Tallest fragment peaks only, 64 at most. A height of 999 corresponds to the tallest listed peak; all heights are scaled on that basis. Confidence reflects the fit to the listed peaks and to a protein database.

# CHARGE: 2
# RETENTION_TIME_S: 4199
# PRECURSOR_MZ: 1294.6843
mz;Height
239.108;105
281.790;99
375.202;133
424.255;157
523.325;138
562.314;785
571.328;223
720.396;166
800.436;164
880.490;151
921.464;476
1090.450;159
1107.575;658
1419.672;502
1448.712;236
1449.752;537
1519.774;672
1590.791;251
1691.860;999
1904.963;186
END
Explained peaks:
562.31 y5
720.40 y7 +SA
921.46 y9 +SN
1107.58 y11 +SV
1448.71 y14 +NNL
1519.77 y15 +A
1590.79 y16 +A
1691.86 y17 +T
1904.96 y19 +NV
375.20 b3 +IFN
571.33 b5 +PV
880.49 b8-NH3
424.26 int NPVL
523.33 int PVLNV
Proposed sequence: IFNPVLNVTAANNLSVSNSASSLQK (prob. 0.90)
Monoisotopic mass: 2587.3606 Da
Precursor error: -2.5 ppm
Intensity explained: 77%
Cleavages seen: 11 of 24
Measured neutral mass: 2587.354 Da
Stretches of unproven order: I1-N3, P4-V5, N7-V8, N12-L14, S15-V16, S17-N18, S19-A20, S21-K25

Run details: organism=Homo sapiens. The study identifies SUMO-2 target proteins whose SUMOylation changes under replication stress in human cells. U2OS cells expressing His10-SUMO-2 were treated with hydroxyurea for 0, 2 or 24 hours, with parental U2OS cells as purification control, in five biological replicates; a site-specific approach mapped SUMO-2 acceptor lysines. The sample: strain: U2OS; treatment: hydroxyurea; time: 24 h; extract: His10-SUMO-2 conjugate purification (denaturing). Proteolysis was carried out with trypsin. For these spectra the fragmentation method was HCD.